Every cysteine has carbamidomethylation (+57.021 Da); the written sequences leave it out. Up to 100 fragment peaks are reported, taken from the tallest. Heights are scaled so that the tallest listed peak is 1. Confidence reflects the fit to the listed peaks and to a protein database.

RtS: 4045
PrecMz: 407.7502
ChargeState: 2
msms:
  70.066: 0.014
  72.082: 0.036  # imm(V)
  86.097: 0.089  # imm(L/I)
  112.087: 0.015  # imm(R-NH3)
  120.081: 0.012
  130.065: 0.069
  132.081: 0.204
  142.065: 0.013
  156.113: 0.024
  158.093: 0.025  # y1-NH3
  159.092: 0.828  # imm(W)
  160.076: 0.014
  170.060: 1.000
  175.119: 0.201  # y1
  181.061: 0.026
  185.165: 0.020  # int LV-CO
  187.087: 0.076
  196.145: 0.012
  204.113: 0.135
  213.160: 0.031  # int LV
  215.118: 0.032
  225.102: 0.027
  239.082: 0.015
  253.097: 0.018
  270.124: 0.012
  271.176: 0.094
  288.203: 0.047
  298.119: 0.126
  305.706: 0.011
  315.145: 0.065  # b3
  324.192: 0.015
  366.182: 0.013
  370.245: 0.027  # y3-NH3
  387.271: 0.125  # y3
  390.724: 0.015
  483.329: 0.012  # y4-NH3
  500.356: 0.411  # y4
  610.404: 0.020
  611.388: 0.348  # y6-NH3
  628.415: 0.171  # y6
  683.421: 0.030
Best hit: WGALLVR
Posterior probability: 0.80
Also possible: WGALVLR (0.15)
These differ by one swap of neighbours.
Observed mass: 813.486 Da

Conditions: The proteins had been digested by trypsin. Run on Q Exactive.